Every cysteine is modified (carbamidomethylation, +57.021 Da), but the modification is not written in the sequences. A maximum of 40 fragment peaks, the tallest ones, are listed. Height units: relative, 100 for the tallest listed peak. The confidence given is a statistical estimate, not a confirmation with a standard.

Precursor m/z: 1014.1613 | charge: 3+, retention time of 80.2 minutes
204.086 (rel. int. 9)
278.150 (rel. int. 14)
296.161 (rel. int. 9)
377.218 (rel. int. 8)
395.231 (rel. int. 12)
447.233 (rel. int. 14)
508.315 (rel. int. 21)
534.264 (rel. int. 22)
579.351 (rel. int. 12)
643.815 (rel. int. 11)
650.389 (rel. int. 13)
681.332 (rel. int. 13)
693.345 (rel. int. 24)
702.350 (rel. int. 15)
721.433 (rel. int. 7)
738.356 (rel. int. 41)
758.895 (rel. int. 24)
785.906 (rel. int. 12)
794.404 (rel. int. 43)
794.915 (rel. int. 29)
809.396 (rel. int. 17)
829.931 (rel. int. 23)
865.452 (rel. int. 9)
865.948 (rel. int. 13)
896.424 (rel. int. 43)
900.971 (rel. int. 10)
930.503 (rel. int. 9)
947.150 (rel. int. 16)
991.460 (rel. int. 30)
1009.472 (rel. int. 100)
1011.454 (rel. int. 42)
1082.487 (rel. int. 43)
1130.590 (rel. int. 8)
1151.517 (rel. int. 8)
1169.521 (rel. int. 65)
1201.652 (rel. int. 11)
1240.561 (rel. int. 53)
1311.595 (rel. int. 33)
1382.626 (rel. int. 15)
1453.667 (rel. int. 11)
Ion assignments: 447.233 is y5; 534.264 is y6 +S; 681.332 is y7 +F; 738.356 is y8 +G; 809.396 is y9 +A; 896.424 is y10 +S; 1011.454 is y11 +D; 1082.487 is y12 +A; 1169.521 is y13 +S; 1240.561 is y14 +A; 1311.595 is y15 +A; 1382.626 is y16 +A; 1453.667 is y17 +A; 1009.472 is b10; 702.350 is b14^2+; 758.895 is b15^2+ +L; 794.404 is b16^2+ +A; 829.931 is b17^2+ +A; 865.452 is b18^2+ +A; 900.971 is b19^2+ +A; 1151.517 is y13-18; 991.460 is b10-18; 643.815 is b13-18^2+; 693.345 is b14-18^2+; 785.906 is b16-17^2+; 278.150 is int(PPT-18); 296.161 is int(PPT); 395.231 is int(PPTV); 508.315 is int(PPTVL); 579.351 is int(PPTVLA); 865.948 is b18^2+ isotope
Top candidate: DIATGHAQSQPPTVLAAAAASADSAGFSSAGGR
Chance of being right: 99%
Mods: none; Explained intensity: 88%; Backbone bonds with an ion: 16 of 32; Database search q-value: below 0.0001; Neutral mass: 3039.462 Da

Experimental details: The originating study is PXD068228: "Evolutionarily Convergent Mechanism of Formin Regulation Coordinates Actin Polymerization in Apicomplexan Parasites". organism=Toxoplasma gondii ME49. Recorded for this sample: strain: ME49; extract: in-gel tryptic digest. Peptides were generated by digestion with trypsin. MS used: Orbitrap Eclipse.